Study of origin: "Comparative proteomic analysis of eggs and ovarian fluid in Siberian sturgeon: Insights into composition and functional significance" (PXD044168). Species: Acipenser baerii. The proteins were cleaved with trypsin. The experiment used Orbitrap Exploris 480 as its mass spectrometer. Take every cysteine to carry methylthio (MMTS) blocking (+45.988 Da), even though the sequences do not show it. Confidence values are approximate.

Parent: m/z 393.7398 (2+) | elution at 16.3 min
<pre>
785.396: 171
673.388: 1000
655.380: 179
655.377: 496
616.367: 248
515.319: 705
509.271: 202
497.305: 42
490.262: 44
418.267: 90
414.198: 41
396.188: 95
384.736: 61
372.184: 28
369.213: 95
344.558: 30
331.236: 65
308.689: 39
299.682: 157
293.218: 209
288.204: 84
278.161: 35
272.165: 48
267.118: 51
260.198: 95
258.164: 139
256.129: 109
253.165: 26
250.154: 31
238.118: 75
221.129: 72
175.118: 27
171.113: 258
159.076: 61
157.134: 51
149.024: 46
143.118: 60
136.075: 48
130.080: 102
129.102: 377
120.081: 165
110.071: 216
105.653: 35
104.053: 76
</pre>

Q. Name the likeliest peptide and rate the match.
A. IGTPSALK [0.99]

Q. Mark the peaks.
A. y2 +LK at 260.20, y3 +A at 331.24, y4 +S at 418.27, y5 +P at 515.32, y5^2 at 258.16, y6 +T at 616.37, y6^2 at 308.69, y7 +G at 673.39, b2 +IG at 171.11, b4 +TP at 369.21, y1-18 at 129.10, y5-18 at 497.31, y6-18^2 at 299.68, y7-18 at 655.38, b6-18 at 509.27, a2 at 143.12, precursor-18^2 at 384.74, GT internal at 159.08, GTP-18 internal at 238.12, GTP internal at 256.13

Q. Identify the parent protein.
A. Guanylate cyclase (EOD39_8564, A0A662YZ26, Acipenser ruthenus), residues 1653 to 1660 (not unique: other genes encoding it, 2).

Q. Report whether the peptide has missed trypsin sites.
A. No site was missed.